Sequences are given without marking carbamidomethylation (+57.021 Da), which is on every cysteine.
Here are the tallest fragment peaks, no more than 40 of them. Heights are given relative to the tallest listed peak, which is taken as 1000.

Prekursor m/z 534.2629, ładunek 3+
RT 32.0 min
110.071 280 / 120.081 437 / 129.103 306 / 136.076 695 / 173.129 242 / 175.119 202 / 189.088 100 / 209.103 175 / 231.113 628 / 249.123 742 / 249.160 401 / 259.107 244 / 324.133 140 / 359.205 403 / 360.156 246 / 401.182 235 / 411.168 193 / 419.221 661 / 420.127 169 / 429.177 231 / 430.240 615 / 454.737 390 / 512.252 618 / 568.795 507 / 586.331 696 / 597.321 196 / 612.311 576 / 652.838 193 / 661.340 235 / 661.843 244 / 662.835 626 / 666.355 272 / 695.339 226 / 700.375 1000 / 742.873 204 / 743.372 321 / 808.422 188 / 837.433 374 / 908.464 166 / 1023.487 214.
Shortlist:
* EFTSIDAHNGVAPSR (0.99)
Chemical formula: C68H105N21O24
Monoisotopic mass: 1599.7641 Da
Error: +1.7 ppm
Intensity explained: 64%
Bond coverage: 11 of 14
Protein: Serine/threonine-protein kinase VRK1 (VRK1, Q99986)
Position in protein: 226-240
Species: Homo sapiens
Order not fixed by the main ion series: E1-F2, G10-V11, P13-S14
Matched peaks: [(700.38, "y7"), (249.12, "a2"), (586.33, "y6"), (419.22, "y8++"), (662.84, "y13++"), (512.25, "y10++"), (430.24, "y4"), (612.31, "y12++"), (568.80, "y11++"), (120.08, "immonium F"), (359.21, "y3"), (454.74, "y9++"), (837.43, "y8"), (110.07, "immonium H"), (360.16, "b3-H2O"), (259.11, "b2-H2O"), (1023.49, "y10"), (175.12, "y1"), (209.10, "int(AH)"), (908.46, "y9"), (324.13, "int(DAH)"), (189.09, "int(TS)")]

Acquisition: The sample was obtained from Homo sapiens. For these spectra the fragmentation method was HCD.